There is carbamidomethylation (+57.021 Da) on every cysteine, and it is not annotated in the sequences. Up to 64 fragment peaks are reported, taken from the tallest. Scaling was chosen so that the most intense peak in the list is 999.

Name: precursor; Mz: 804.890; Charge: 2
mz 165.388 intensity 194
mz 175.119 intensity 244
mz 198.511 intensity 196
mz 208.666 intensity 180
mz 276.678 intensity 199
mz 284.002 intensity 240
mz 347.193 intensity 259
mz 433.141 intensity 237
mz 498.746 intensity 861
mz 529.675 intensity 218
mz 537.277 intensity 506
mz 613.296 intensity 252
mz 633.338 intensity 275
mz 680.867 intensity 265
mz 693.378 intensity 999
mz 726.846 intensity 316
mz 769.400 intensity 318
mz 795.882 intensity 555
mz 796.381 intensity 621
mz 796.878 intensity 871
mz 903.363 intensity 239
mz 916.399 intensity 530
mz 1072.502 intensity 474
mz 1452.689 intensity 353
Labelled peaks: 175.119 (y1), 693.378 (y5), 498.746 (y8^2+), 1452.689 (y13), 726.846 (y13^2+), 613.296 (b7), 916.399 (b10), 795.882 (p-H2O^2+), 796.381 (p-NH3^2+), 796.878 (p-NH3^2+ isotope)
Assignment: VGLGGNDSTDFNTRR
Match probability: 90%
Modified residues: none
Theoretical neutral mass: 1607.7652 Da
Share of listed intensity explained: 60%
Backbone bonds with an ion: 4 of 14
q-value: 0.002
Protein's organism: Flavobacterium johnsoniae
Precursor neutral mass: 1607.765 Da
Order taken from the database: V1-G2, L3-D7, S8-D10, F11-R14

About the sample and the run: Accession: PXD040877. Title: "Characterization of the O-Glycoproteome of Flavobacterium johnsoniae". The biological source of the sample is Flavobacterium johnsoniae UW101. Sample conditions: strain: UW101; extract: SDS-PAGE gel bands, trypsin digest. Digestion enzyme: trypsin. Instrument = Orbitrap Fusion Lumos.